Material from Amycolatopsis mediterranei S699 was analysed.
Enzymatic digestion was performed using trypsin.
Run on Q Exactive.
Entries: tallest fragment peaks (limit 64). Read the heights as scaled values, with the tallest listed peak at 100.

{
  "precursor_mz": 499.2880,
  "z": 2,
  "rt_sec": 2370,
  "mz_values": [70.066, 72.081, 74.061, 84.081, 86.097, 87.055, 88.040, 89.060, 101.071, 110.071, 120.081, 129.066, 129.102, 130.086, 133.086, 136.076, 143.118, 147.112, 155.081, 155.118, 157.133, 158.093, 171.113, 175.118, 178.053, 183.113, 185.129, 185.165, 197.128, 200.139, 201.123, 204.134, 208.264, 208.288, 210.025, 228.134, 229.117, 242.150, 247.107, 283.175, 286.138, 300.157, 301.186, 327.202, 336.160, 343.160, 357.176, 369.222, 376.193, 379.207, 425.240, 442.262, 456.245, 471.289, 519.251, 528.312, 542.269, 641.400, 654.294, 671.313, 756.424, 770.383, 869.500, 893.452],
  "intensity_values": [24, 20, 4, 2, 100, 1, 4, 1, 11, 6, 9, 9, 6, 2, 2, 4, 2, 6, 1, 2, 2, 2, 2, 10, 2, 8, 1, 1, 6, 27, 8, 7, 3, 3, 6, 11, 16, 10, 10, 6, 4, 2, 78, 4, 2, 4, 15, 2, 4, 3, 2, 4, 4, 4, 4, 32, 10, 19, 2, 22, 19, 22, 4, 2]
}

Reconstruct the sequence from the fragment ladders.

The neutral mass calculated from the precursor m/z 499.2880 and charge 2+ is 996.561 Da.

For the y series, read from the C-terminus and start from water plus a proton (19.018):
y1 147.112: +128.094 = K
y2 204.134: +57.022 = G
y3 301.186: +97.052 = P
y5 471.289: +170.103 = tentatively A + V, or G + L/I, order unknown
y6 528.312: +57.023 = G
y7 641.400: +113.088 = L/I
y8 756.424: +115.024 = D
y9 869.500: +113.076 = L/I
Going from the last y ion to the whole peptide (MH+): 128.07 = tentatively Q, or A + G, order unknown

Stepping through the b ions from the N-terminus, beginning from a proton (1.007):
b ion 129.066: +128.059 = tentatively Q, or A + G, order unknown
b ion 242.150: +113.084 = L/I
b ion 357.176: +115.026 = D

That gives [gap 128.059]LDLG[gap 170.103]PGK; these steps do not settle the rest. Each L may be isoleucine.

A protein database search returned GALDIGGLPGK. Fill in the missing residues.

Gap 128.059 -> GA (128.059)
Gap 170.103 -> GL (170.106)
Total: 996.560 Da calculated, 996.561 Da from the precursor.

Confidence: near certain, 99%
Explained peaks: 70.066: immonium P; 84.081: immonium K-NH3; 86.097: immonium L/I; 88.040: immonium D; 101.071: a2; 129.066: b2; 129.102: y1-H2O; 130.086: y1-NH3; 143.118: IG-CO internal; 147.112: y1; 155.081: PG internal; 157.133: AL-CO internal; 171.113: IG internal; 185.129: AL internal; 201.123: LD-CO internal; 204.134: y2; 228.134: IGG internal; 229.117: LD internal; 242.150: b3; 283.175: y3-H2O; 286.138: DIG internal; 300.157: ALD internal; 301.186: y3; 343.160: DIGG internal; 357.176: b4; 471.289: y5; 528.312: y6; 641.400: y7; 756.424: y8; 869.500: y9